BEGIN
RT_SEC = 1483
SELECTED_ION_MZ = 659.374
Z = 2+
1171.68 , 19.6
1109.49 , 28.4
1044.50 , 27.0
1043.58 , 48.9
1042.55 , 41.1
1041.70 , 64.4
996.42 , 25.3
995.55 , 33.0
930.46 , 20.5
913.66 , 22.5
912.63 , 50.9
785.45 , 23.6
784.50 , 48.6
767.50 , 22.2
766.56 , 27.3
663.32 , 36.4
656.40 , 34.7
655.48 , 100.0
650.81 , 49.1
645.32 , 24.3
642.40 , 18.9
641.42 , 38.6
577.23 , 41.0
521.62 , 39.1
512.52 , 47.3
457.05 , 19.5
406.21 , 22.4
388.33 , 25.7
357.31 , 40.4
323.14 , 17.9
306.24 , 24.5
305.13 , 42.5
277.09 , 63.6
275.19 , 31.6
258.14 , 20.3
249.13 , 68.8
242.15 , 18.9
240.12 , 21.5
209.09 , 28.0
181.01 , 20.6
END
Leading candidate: FEEKEPVALKK
P(correct): 99%
Close rivals: none
Modified residues: none
Chemical formula: C61H100N14O18
Explained intensity: 66%
Bonds covered: 7 of 10
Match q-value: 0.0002
Peak annotations: {"249.13": "a2+", "258.14": "y2-NH3+", "275.19": "y2+", "277.09": "b2+", "388.33": "y3+", "406.21": "b3+", "457.05": "y8++", "521.62": "y9++", "645.32": "b5-H2O+", "650.81": "parent-H2O++", "655.48": "y6+", "656.40": "y6+ 13C", "663.32": "b5+", "766.56": "y7-H2O+", "784.50": "y7+", "785.45": "y7+ 13C", "912.63": "y8+", "913.66": "y8+ 13C", "930.46": "b8+", "1041.70": "y9+", "1042.55": "y9+ 13C", "1043.58": "b9+", "1044.50": "b9+ 13C", "1171.68": "b10+"}

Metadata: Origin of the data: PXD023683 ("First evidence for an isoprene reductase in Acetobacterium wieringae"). Protease: trypsin. Data were collected with HCD fragmentation on Orbitrap Fusion Lumos. Low-resolution MS/MS; allow 0.5 m/z on fragment masses.